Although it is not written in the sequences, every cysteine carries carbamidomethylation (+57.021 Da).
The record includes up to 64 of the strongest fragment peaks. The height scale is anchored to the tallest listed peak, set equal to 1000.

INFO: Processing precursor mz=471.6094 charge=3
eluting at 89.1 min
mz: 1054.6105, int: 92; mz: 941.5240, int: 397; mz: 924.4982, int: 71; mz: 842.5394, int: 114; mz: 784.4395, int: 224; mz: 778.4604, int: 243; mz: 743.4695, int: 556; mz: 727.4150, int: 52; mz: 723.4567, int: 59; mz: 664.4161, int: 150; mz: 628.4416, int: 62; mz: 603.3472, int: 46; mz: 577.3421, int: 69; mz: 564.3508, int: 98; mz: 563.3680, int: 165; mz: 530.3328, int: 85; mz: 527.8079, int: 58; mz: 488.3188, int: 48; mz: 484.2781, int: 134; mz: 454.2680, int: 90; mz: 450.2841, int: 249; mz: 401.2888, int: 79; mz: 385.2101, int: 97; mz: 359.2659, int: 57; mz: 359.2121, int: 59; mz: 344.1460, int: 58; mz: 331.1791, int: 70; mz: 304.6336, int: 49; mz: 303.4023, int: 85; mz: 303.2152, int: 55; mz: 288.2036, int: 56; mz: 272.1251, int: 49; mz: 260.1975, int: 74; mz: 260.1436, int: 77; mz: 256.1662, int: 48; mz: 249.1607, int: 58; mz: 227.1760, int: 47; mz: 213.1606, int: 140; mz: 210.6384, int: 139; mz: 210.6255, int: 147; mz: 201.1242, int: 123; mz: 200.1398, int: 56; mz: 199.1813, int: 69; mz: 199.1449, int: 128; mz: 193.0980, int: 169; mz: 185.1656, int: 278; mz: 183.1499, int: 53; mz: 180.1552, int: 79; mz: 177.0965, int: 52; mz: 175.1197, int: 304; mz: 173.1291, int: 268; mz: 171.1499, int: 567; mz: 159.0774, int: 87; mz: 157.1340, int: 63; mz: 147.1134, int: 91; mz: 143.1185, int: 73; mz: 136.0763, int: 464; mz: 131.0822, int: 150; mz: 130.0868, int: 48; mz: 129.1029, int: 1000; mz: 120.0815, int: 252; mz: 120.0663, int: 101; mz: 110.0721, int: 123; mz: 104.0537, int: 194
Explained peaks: 104.0537 is imm. M; 120.0815 is imm. F; 136.0763 is imm. Y; 175.1197 is y1; 260.1436 is b2; 303.2152 is y2; 359.2121 is b3; 450.2841 is y3; 527.8079 is y8^2; 563.3680 is y4; 577.3421 is y9^2; 664.4161 is y5; 778.4604 is y6; 924.4982 is y7-NH3; 941.5240 is y7; 1054.6105 is y8
Top hit: MKVIYNTLFKR, probability 0.99
Mods: none
Elemental formula: C66H109N17O15S
Calculated monoisotopic mass: 1411.8010 Da
Error: +3.8 ppm
Explained intensity: 31%
Bonds covered: 9 of 10
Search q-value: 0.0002
Neutral mass: 1411.806 Da
Residues the ladder does not order: M1-K2

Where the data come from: Sample from Drosophila melanogaster. Peptides were produced with trypsin as the protease. MS2 fragmentation method: HCD.